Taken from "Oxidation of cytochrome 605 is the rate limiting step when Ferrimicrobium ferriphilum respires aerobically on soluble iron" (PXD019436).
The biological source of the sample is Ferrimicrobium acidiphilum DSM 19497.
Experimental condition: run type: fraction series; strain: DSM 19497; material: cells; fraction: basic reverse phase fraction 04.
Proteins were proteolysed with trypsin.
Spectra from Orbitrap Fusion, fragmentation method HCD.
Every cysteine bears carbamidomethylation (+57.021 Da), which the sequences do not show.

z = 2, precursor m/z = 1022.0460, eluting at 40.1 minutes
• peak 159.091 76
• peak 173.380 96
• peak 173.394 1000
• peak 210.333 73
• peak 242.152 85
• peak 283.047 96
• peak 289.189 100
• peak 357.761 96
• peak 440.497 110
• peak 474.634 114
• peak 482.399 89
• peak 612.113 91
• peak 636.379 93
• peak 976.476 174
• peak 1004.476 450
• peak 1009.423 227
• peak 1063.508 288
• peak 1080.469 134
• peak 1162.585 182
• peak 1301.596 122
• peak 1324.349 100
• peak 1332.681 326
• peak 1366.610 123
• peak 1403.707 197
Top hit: IQVADIAGLVSGSSTGAGLGNR
Match probability: 90%
Modifications: none
Elemental formula: C85H147N27O31
Theoretical neutral mass: 2042.0756 Da
Error: +0.9 ppm
Explained intensity: 28%
Bonds covered: 6 of 21
Protein match: Ribosome-binding ATPase YchF (ychF, A0A0D8FXZ4)
Residues: 67-88
Precursor neutral mass: 2042.077 Da
Termini: one end was not made by the enzyme
Peak identities:
- 242.152: b2
- 976.476: y11
- 1063.508: y12
- 1162.585: y13
- 1332.681: y15
- 1403.707: y16